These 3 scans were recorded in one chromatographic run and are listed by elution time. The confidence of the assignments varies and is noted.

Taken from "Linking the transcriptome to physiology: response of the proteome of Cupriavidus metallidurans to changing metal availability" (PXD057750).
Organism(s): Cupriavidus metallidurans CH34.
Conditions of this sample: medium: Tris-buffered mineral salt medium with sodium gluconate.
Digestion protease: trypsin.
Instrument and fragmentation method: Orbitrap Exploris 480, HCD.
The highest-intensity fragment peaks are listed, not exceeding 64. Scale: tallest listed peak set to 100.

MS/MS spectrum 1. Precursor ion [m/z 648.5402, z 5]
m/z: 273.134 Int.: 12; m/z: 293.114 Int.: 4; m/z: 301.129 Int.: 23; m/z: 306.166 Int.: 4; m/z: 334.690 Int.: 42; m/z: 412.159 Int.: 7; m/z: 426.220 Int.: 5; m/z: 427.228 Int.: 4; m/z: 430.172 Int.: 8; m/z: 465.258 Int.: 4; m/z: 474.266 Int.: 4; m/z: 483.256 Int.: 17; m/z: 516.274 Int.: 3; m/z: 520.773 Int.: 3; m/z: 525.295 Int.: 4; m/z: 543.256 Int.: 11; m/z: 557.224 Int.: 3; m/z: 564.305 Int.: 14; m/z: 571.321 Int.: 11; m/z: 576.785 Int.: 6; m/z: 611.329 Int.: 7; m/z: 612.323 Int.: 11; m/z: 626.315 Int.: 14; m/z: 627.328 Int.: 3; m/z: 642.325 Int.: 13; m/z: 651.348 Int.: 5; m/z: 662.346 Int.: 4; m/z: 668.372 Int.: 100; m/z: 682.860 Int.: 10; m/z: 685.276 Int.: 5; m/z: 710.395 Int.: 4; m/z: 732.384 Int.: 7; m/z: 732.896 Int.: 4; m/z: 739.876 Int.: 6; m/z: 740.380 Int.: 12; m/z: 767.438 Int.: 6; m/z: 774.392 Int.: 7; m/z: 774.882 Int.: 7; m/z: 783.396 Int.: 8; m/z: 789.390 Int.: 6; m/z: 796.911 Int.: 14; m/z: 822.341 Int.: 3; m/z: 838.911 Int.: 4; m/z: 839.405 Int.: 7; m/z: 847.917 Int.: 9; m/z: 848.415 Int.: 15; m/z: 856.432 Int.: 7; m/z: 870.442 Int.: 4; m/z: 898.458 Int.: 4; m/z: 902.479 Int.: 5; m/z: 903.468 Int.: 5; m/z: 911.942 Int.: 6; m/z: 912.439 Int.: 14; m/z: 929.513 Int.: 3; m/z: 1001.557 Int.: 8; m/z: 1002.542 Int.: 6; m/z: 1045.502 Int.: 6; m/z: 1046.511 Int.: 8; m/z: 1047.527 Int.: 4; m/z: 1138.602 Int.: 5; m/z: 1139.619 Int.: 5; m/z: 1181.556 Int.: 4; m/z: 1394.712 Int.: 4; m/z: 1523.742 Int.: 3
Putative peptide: YGARPVGEHGQVLVEFVSANPTGPLHVGHGR as its M+1 isotope (confidence 90%)
Explained intensity: 21% | Bonds covered: 13 of 30 | Species: Cupriavidus metallidurans | Measured neutral mass: 3237.665 Da (M+1 peak)
Identified fragments:
m/z: 273.134 Int.: 12 [unknown]; m/z: 293.114 Int.: 4 [unknown]; m/z: 301.129 Int.: 23 [unknown]; m/z: 306.166 Int.: 4 [unknown]; m/z: 334.690 Int.: 42 [unknown]; m/z: 412.159 Int.: 7 [unknown]; m/z: 426.220 Int.: 5 [y4]; m/z: 427.228 Int.: 4 [unknown]; m/z: 430.172 Int.: 8 [unknown]; m/z: 465.258 Int.: 4 [y9^2]; m/z: 474.266 Int.: 4 [unknown]; m/z: 483.256 Int.: 17 [unknown]; m/z: 516.274 Int.: 3 [unknown]; m/z: 520.773 Int.: 3 [unknown]; m/z: 525.295 Int.: 4 [y5]; m/z: 543.256 Int.: 11 [unknown]; m/z: 557.224 Int.: 3 [unknown]; m/z: 564.305 Int.: 14 [y11^2]; m/z: 571.321 Int.: 11 [unknown]; m/z: 576.785 Int.: 6 [b11^2]; m/z: 611.329 Int.: 7 [unknown]; m/z: 612.323 Int.: 11 [y12-18^2]; m/z: 626.315 Int.: 14 [b12^2]; m/z: 627.328 Int.: 3 [b6-17]; m/z: 642.325 Int.: 13 [unknown]; m/z: 651.348 Int.: 5 [unknown]; m/z: 662.346 Int.: 4 [y6]; m/z: 668.372 Int.: 100 [unknown]; m/z: 682.860 Int.: 10 [b13^2]; m/z: 685.276 Int.: 5 [unknown]; m/z: 710.395 Int.: 4 [unknown]; m/z: 732.384 Int.: 7 [b14^2]; m/z: 732.896 Int.: 4 [unknown]; m/z: 739.876 Int.: 6 [unknown]; m/z: 740.380 Int.: 12 [unknown]; m/z: 767.438 Int.: 6 [unknown]; m/z: 774.392 Int.: 7 [unknown]; m/z: 774.882 Int.: 7 [unknown]; m/z: 783.396 Int.: 8 [unknown]; m/z: 789.390 Int.: 6 [b23^3]; m/z: 796.911 Int.: 14 [b15^2]; m/z: 822.341 Int.: 3 [unknown]; m/z: 838.911 Int.: 4 [unknown]; m/z: 839.405 Int.: 7 [unknown]; m/z: 847.917 Int.: 9 [unknown]; m/z: 848.415 Int.: 15 [unknown]; m/z: 856.432 Int.: 7 [unknown]; m/z: 870.442 Int.: 4 [b16^2]; m/z: 898.458 Int.: 4 [y26^3]; m/z: 902.479 Int.: 5 [unknown]; m/z: 903.468 Int.: 5 [unknown]; m/z: 911.942 Int.: 6 [unknown]; m/z: 912.439 Int.: 14 [unknown]; m/z: 929.513 Int.: 3 [y9]; m/z: 1001.557 Int.: 8 [unknown]; m/z: 1002.542 Int.: 6 [unknown]; m/z: 1045.502 Int.: 6 [unknown]; m/z: 1046.511 Int.: 8 [unknown]; m/z: 1047.527 Int.: 4 [b20-17^2]; m/z: 1138.602 Int.: 5 [unknown]; m/z: 1139.619 Int.: 5 [unknown]; m/z: 1181.556 Int.: 4 [unknown]; m/z: 1394.712 Int.: 4 [unknown]; m/z: 1523.742 Int.: 3 [b30-17^2]

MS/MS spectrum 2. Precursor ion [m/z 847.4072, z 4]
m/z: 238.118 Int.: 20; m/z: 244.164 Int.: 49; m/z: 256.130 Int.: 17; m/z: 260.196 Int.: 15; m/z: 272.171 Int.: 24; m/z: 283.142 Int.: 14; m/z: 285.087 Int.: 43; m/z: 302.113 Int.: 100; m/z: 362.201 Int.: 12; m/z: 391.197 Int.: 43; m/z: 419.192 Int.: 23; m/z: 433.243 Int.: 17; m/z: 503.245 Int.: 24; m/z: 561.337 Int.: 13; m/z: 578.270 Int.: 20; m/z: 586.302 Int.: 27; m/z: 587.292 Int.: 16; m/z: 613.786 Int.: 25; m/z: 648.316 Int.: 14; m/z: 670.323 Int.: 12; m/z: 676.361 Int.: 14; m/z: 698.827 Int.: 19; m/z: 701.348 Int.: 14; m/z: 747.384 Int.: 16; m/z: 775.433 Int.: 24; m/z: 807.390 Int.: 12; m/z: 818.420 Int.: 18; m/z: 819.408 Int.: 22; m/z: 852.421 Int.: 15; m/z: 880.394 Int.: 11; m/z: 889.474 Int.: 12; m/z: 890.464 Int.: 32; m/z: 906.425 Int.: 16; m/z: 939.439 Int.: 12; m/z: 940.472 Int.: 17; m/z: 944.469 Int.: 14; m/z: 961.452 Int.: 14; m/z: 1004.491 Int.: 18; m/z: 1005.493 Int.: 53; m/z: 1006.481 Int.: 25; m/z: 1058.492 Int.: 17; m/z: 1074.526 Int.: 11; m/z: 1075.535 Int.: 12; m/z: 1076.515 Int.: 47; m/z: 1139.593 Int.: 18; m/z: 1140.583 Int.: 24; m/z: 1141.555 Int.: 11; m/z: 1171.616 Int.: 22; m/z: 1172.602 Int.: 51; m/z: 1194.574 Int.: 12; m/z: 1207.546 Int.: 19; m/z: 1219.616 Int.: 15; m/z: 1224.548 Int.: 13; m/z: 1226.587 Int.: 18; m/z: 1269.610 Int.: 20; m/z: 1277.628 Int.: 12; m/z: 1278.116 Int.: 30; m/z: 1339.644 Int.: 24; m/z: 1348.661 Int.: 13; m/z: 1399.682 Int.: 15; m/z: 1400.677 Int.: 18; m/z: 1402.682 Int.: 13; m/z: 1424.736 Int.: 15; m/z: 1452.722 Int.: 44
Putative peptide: WDLPTGYPATNLHTENLQQMAN(deam)DVDKATGGK (confidence 80%)
Measured neutral mass: 3385.600 Da
Identified fragments:
m/z: 238.118 Int.: 20 [PTG-18 internal]; m/z: 244.164 Int.: 49 [unknown]; m/z: 256.130 Int.: 17 [PTG internal]; m/z: 260.196 Int.: 15 [unknown]; m/z: 272.171 Int.: 24 [y6-18^2]; m/z: 283.142 Int.: 14 [unknown]; m/z: 285.087 Int.: 43 [unknown]; m/z: 302.113 Int.: 100 [b2]; m/z: 362.201 Int.: 12 [y4]; m/z: 391.197 Int.: 43 [unknown]; m/z: 419.192 Int.: 23 [PTGY internal]; m/z: 433.243 Int.: 17 [y5]; m/z: 503.245 Int.: 24 [y10^2]; m/z: 561.337 Int.: 13 [y6]; m/z: 578.270 Int.: 20 [unknown]; m/z: 586.302 Int.: 27 [unknown]; m/z: 587.292 Int.: 16 [unknown]; m/z: 613.786 Int.: 25 [unknown]; m/z: 648.316 Int.: 14 [unknown]; m/z: 670.323 Int.: 12 [b6]; m/z: 676.361 Int.: 14 [y7]; m/z: 698.827 Int.: 19 [unknown]; m/z: 701.348 Int.: 14 [unknown]; m/z: 747.384 Int.: 16 [unknown]; m/z: 775.433 Int.: 24 [y8]; m/z: 807.390 Int.: 12 [unknown]; m/z: 818.420 Int.: 18 [unknown]; m/z: 819.408 Int.: 22 [unknown]; m/z: 852.421 Int.: 15 [unknown]; m/z: 880.394 Int.: 11 [unknown]; m/z: 889.474 Int.: 12 [unknown]; m/z: 890.464 Int.: 32 [y9]; m/z: 906.425 Int.: 16 [y25^3]; m/z: 939.439 Int.: 12 [unknown]; m/z: 940.472 Int.: 17 [unknown]; m/z: 944.469 Int.: 14 [unknown]; m/z: 961.452 Int.: 14 [unknown]; m/z: 1004.491 Int.: 18 [unknown]; m/z: 1005.493 Int.: 53 [y10]; m/z: 1006.481 Int.: 25 [unknown]; m/z: 1058.492 Int.: 17 [y11-18]; m/z: 1074.526 Int.: 11 [unknown]; m/z: 1075.535 Int.: 12 [unknown]; m/z: 1076.515 Int.: 47 [y11]; m/z: 1139.593 Int.: 18 [unknown]; m/z: 1140.583 Int.: 24 [unknown]; m/z: 1141.555 Int.: 11 [unknown]; m/z: 1171.616 Int.: 22 [unknown]; m/z: 1172.602 Int.: 51 [unknown]; m/z: 1194.574 Int.: 12 [unknown]; m/z: 1207.546 Int.: 19 [y12]; m/z: 1219.616 Int.: 15 [unknown]; m/z: 1224.548 Int.: 13 [unknown]; m/z: 1226.587 Int.: 18 [unknown]; m/z: 1269.610 Int.: 20 [unknown]; m/z: 1277.628 Int.: 12 [y24^2]; m/z: 1278.116 Int.: 30 [unknown]; m/z: 1339.644 Int.: 24 [unknown]; m/z: 1348.661 Int.: 13 [unknown]; m/z: 1399.682 Int.: 15 [unknown]; m/z: 1400.677 Int.: 18 [unknown]; m/z: 1402.682 Int.: 13 [unknown]; m/z: 1424.736 Int.: 15 [unknown]; m/z: 1452.722 Int.: 44 [unknown]

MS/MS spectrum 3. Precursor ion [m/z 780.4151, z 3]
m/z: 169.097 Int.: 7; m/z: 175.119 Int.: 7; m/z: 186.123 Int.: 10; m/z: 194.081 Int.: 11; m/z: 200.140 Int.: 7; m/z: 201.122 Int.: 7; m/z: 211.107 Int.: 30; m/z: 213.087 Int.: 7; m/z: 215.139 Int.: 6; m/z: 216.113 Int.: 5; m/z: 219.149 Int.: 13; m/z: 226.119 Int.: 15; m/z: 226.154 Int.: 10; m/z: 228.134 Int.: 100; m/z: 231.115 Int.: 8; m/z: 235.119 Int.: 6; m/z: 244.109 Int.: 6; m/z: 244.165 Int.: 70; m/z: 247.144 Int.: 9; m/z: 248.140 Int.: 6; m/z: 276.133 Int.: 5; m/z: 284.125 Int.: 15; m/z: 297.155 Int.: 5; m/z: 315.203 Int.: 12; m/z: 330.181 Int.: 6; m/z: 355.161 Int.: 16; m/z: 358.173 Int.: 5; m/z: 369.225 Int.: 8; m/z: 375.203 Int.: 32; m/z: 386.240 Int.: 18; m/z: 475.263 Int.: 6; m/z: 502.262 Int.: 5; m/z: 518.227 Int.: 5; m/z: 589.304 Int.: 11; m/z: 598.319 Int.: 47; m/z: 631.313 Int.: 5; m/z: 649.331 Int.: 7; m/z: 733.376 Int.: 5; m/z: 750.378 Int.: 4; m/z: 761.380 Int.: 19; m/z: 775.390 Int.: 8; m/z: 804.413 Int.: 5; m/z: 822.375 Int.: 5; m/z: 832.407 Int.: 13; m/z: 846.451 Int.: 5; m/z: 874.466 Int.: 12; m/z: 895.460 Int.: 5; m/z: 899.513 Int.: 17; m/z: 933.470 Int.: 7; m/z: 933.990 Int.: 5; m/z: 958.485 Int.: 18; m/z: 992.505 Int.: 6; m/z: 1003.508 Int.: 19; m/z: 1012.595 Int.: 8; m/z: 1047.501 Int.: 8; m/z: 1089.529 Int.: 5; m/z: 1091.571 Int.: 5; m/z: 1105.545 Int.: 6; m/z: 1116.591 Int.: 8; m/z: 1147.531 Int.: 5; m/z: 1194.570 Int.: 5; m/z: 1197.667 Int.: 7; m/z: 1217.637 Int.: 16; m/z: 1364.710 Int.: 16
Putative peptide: VQFVTSAGK(cam)FTIELYPDAAPK (confidence 70%)
Measured neutral mass: 2338.223 Da
Identified fragments:
m/z: 169.097 Int.: 7 [AP internal]; m/z: 175.119 Int.: 7 [unknown]; m/z: 186.123 Int.: 10 [unknown]; m/z: 194.081 Int.: 11 [unknown]; m/z: 200.140 Int.: 7 [a2]; m/z: 201.122 Int.: 7 [VT internal]; m/z: 211.107 Int.: 30 [b2-17]; m/z: 213.087 Int.: 7 [PD internal]; m/z: 215.139 Int.: 6 [TI internal]; m/z: 216.113 Int.: 5 [unknown]; m/z: 219.149 Int.: 13 [FV-28 internal]; m/z: 226.119 Int.: 15 [unknown]; m/z: 226.154 Int.: 10 [y2-18]; m/z: 228.134 Int.: 100 [b2]; m/z: 231.115 Int.: 8 [unknown]; m/z: 235.119 Int.: 6 [unknown]; m/z: 244.109 Int.: 6 [unknown]; m/z: 244.165 Int.: 70 [y2]; m/z: 247.144 Int.: 9 [FV internal]; m/z: 248.140 Int.: 6 [QF-28 internal]; m/z: 276.133 Int.: 5 [QF internal]; m/z: 284.125 Int.: 15 [PDA internal]; m/z: 297.155 Int.: 5 [unknown]; m/z: 315.203 Int.: 12 [y3]; m/z: 330.181 Int.: 6 [unknown]; m/z: 355.161 Int.: 16 [PDAA internal]; m/z: 358.173 Int.: 5 [b3-17]; m/z: 369.225 Int.: 8 [unknown]; m/z: 375.203 Int.: 32 [b3]; m/z: 386.240 Int.: 18 [y4]; m/z: 475.263 Int.: 6 [unknown]; m/z: 502.262 Int.: 5 [y9^2]; m/z: 518.227 Int.: 5 [unknown]; m/z: 589.304 Int.: 11 [unknown]; m/z: 598.319 Int.: 47 [y6]; m/z: 631.313 Int.: 5 [unknown]; m/z: 649.331 Int.: 7 [unknown]; m/z: 733.376 Int.: 5 [unknown]; m/z: 750.378 Int.: 4 [unknown]; m/z: 761.380 Int.: 19 [y7]; m/z: 775.390 Int.: 8 [unknown]; m/z: 804.413 Int.: 5 [unknown]; m/z: 822.375 Int.: 5 [unknown]; m/z: 832.407 Int.: 13 [unknown]; m/z: 846.451 Int.: 5 [unknown]; m/z: 874.466 Int.: 12 [y8]; m/z: 895.460 Int.: 5 [unknown]; m/z: 899.513 Int.: 17 [unknown]; m/z: 933.470 Int.: 7 [unknown]; m/z: 933.990 Int.: 5 [unknown]; m/z: 958.485 Int.: 18 [unknown]; m/z: 992.505 Int.: 6 [unknown]; m/z: 1003.508 Int.: 19 [y9]; m/z: 1012.595 Int.: 8 [unknown]; m/z: 1047.501 Int.: 8 [unknown]; m/z: 1089.529 Int.: 5 [unknown]; m/z: 1091.571 Int.: 5 [unknown]; m/z: 1105.545 Int.: 6 [unknown]; m/z: 1116.591 Int.: 8 [y10]; m/z: 1147.531 Int.: 5 [unknown]; m/z: 1194.570 Int.: 5 [unknown]; m/z: 1197.667 Int.: 7 [unknown]; m/z: 1217.637 Int.: 16 [y11]; m/z: 1364.710 Int.: 16 [y12]